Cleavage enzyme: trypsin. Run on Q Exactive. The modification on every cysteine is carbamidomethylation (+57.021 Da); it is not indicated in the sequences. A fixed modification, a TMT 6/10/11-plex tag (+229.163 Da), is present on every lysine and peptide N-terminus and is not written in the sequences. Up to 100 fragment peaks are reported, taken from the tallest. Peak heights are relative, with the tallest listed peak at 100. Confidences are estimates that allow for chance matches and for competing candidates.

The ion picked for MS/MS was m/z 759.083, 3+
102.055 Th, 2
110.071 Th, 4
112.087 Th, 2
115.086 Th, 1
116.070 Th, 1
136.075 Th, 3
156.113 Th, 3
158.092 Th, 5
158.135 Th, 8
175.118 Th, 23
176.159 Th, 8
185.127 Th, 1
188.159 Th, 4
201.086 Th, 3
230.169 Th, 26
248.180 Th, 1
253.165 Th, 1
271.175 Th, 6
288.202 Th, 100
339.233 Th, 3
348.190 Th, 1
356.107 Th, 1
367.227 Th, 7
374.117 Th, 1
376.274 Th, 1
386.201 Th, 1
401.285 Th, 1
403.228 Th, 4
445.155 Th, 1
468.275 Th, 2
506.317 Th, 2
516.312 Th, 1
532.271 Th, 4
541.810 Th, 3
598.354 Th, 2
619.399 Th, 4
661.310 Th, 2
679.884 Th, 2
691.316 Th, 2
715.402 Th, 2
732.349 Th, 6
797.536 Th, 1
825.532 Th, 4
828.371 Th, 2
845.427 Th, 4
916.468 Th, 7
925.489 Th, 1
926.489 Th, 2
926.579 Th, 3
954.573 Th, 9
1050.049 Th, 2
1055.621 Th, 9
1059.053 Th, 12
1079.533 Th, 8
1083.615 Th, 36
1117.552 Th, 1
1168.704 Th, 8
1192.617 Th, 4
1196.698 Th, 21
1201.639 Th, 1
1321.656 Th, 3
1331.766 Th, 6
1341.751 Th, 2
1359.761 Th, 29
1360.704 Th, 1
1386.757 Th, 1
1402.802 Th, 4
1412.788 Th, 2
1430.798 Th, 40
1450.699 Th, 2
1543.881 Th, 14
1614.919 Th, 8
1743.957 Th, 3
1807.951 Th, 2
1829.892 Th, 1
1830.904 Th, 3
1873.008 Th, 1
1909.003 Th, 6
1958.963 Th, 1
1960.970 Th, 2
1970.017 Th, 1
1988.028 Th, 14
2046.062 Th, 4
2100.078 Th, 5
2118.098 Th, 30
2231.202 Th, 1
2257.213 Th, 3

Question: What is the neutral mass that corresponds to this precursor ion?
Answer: With 1.00728 as the proton mass, (m/z − 1.00728) × 3 = 2274.227 Da.

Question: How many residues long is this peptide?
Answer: 15 residues.

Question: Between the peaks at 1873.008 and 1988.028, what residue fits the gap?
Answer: Spacing 115.020 -> aspartate (D), residue mass 115.027.

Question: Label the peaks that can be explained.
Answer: 102.055 -> Imm-E; 110.071 -> Imm-H; 112.087 -> Imm-R-NH3; 136.075 -> Imm-Y; 158.092 -> y1-NH3; 175.118 -> y1; 185.127 -> int. AI; 201.086 -> int. AE; 230.169 -> whole tag; 271.175 -> y2-NH3; 288.202 -> y2; 339.233 -> a1; 348.190 -> int. IYA; 356.107 -> int. EED-H2O; 367.227 -> b1; 374.117 -> int. EED; 386.201 -> y3-NH3; 403.228 -> y3; 445.155 -> int. AEED; 468.275 -> b2; 532.271 -> y4; 661.310 -> y5; 732.349 -> y6; 797.536 -> a3; 825.532 -> b3; 845.427 -> y7; 916.468 -> y8; 926.579 -> a4; 954.573 -> b4; 1055.621 -> a5; 1079.533 -> y9; 1083.615 -> b5; 1168.704 -> a6; 1192.617 -> y10; 1196.698 -> b6; 1321.656 -> y11; 1331.766 -> a7; 1341.751 -> b7-H2O; 1359.761 -> b7; 1402.802 -> a8; 1412.788 -> b8-H2O; 1430.798 -> b8; 1450.699 -> y12; 1543.881 -> b9; 1614.919 -> b10; 1743.957 -> b11; 1807.951 -> y13; 1873.008 -> b12; 1909.003 -> y14; 1970.017 -> b13-H2O; 1988.028 -> b13

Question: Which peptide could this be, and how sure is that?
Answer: HTKEEIYAIAEEDLR (high, 99%)